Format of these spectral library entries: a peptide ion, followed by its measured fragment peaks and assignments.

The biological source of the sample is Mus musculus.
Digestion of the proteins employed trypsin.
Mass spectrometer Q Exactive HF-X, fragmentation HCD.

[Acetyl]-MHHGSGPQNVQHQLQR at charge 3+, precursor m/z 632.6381
1304.681(0.04) "y11"
1215.524(0.09) "b11"
1161.569(0.05)
1150.599(0.03) "y9"
1133.564(0.05)
1111.570(0.03)
1088.492(0.05)
1087.475(0.08) "b10"
1022.549(0.25) "y8"
1010.535(0.09)
1007.480(0.11)
988.402(0.19) "b9"
970.516(0.06)
908.510(0.21) "y7"
905.421(0.06)
884.454(0.17)
874.360(0.17) "b8"
819.417(0.08)
814.406(0.13)
809.436(0.77) "y6"
793.400(0.75) "y14++"
784.889(0.19) "y14-NH3++"
724.871(0.66) "y13++"
681.379(1.00) "y5"
574.954(0.25) "y15+++"
557.306(0.27)
544.320(0.47) "y4"
529.268(0.21) "y14+++"
494.704(0.45) "b9++"
448.175(0.24) "b3"
437.685(0.31) "b8++"
420.181(0.21) "a3"
416.262(0.25) "y3"
396.710(0.11) "y6-NH3++"
382.169(0.20)
341.193(0.17) "y5++"
311.117(0.97) "b2"
303.177(0.17) "y2"
293.108(0.10) "b2-H2O"
287.178(0.11)
275.124(0.13) "int. HH"
244.167(0.09)
226.119(0.09) "int. PQ"
218.150(0.08)
195.090(0.13) "int. HG"
175.119(0.60) "y1"
172.108(0.10)
155.081(0.22) "int. GP"
154.097(0.10)
136.076(0.19)
Confidence in the match: secure

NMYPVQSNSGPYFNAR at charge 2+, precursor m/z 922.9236
1599.762(0.06) "y14"
1436.691(1.00) "y13"
1420.654(0.05)
1419.672(0.08) "y13-NH3"
1369.657(0.02)
1350.610(0.02)
1339.628(0.10) "y12"
1322.607(0.02) "y12-NH3"
1240.569(0.30) "y11"
1223.549(0.09) "y11-NH3"
1222.563(0.04) "y11-H2O"
1158.521(0.03)
1154.573(0.02)
1112.511(0.43) "y10"
1106.507(0.02)
1095.486(0.03) "y10-NH3"
1025.478(0.19) "y9"
1013.564(0.04)
1007.515(0.03)
1006.507(0.03)
911.439(0.19) "y8"
859.434(0.30)
824.404(0.22) "y7"
800.379(0.18) "y14++"
767.383(0.14) "y6"
718.848(0.23) "y13++"
710.341(0.11) "y13-NH3++"
676.281(0.04)
670.323(0.03)
620.790(0.03) "y11++"
613.292(0.03) "int. PVQSNS"
612.281(0.06) "y11-NH3++"
611.787(0.07) "y11-H2O++"
563.192(0.04)
526.260(0.03) "int. PVQSN"
508.262(0.03)
507.270(0.08) "y4"
506.206(0.03) "b4"
499.299(0.06)
488.253(0.04) "int. YPVQ"
435.135(0.05)
412.222(0.04) "int. PVQS"
409.153(0.57) "b3"
392.124(0.07) "b3-NH3"
391.143(0.06) "b3-H2O"
360.197(0.14) "y3"
350.116(0.07)
325.187(0.21) "int. PVQ"
301.186(0.04)
261.123(0.08) "int. YP"
246.154(0.06) "y2"
246.091(0.59) "b2"
229.063(0.05) "b2-NH3"
218.096(0.49) "a2"
197.129(0.14) "int. PV"
175.119(0.11) "y1"
170.092(0.30)
169.134(0.22) "int. PV-CO"
136.076(0.48) "immonium Y"
129.102(0.12)
Confidence in the match: secure

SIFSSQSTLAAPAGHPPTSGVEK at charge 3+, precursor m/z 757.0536
1619.839(0.01) "y17"
1532.810(0.01) "y16"
1431.766(0.03) "y15"
1415.557(0.08)
1414.542(0.04)
1345.617(0.01)
1318.671(0.10) "b14"
1300.567(0.02)
1255.609(0.02)
1251.580(0.03)
1247.637(0.11) "y13"
1176.602(0.35) "y12"
1158.586(0.02) "y12-H2O"
1108.543(0.02)
1035.013(0.08) "y21++"
1030.498(0.04)
1013.459(0.04)
1008.510(0.05) "y10"
926.761(1.00)
926.444(0.18)
922.110(0.20)
916.437(0.22)
893.101(0.09)
887.424(0.12)
814.430(0.49) "y8"
810.424(0.16) "y17++"
752.354(0.38)
752.111(0.30)
682.363(0.07)
659.841(0.12) "y14++"
643.827(0.06)
624.322(0.14) "y13++"
588.804(0.19) "y12++"
536.959(0.22)
536.626(0.11)
486.237(0.02)
450.196(0.02) "int. FSSQ"
435.223(0.03) "b4"
434.216(0.02)
426.236(0.02)
413.206(0.02)
373.209(0.03) "int. STLA"
363.177(0.05) "int. PAGH"
361.183(0.05)
348.191(0.09) "b3"
304.130(0.04)
303.172(0.03)
246.156(0.68)
235.107(0.08)
216.098(0.06)
207.113(0.06)
201.123(0.28) "b2"
198.088(0.02)
187.144(0.02)
175.119(0.10)
173.129(0.60) "a2"
159.092(0.03)
Confidence in the match: secure

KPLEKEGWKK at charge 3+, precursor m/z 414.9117
1017.569(0.04) "y8"
986.531(0.03)
968.521(0.03) "b8"
904.486(0.08) "y7"
886.487(0.02) "y7-H2O"
872.484(0.02)
871.451(0.02)
840.424(0.03)
813.429(0.02)
776.422(0.02)
775.435(0.04) "y6"
717.405(0.02)
716.415(0.03)
704.315(0.02)
698.232(0.02)
647.351(0.04) "y5"
629.341(0.03) "y5-H2O"
557.816(0.26) "y9++"
549.307(0.05) "y9-NH3++"
529.300(0.07)
518.314(0.08) "y4"
514.302(0.09)
405.732(0.08)
371.240(0.11)
354.869(0.05)
348.867(0.06)
344.976(0.14)
340.188(0.09) "int. PLE"
319.674(0.05)
297.166(0.05)
275.209(0.04) "y2"
275.126(0.05)
272.172(0.05)
240.135(0.06)
211.144(0.08)
183.150(0.17)
175.119(0.19)
147.113(0.24) "y1"
130.086(0.18) "y1-NH3"
129.102(1.00) "y1-H2O"
110.072(0.30)
86.097(0.30) "immonium L/I"
Confidence in the match: secure

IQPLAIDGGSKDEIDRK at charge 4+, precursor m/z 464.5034
1631.675(0.03)
1219.577(0.09) "y11"
1104.552(0.05) "y10"
990.523(0.04) "y8"
966.535(0.08)
903.482(0.05) "y7"
830.469(0.03)
775.394(0.35) "y6"
758.904(0.25) "y14++"
729.425(0.47)
702.366(0.54) "y13++"
697.344(0.21)
658.394(0.17)
616.341(0.90)
610.298(0.68) "y11++"
559.320(0.36)
552.784(0.42) "y10++"
545.308(0.24)
531.325(0.17) "y4"
523.325(0.28) "b5"
431.089(0.21)
413.743(0.35)
395.264(0.10) "int. PLAI"
369.215(0.13)
361.026(0.23)
349.183(0.08)
312.192(0.10)
303.213(0.28) "y2"
282.181(0.42) "int. PLA"
242.150(0.49) "b2"
225.123(0.25) "b2-NH3"
211.144(0.55)
208.096(0.16)
203.103(0.16)
187.144(0.39)
183.149(1.00)
175.119(0.29)
171.113(0.33)
131.118(0.40)
129.102(0.65) "y1-H2O"
Confidence in the match: secure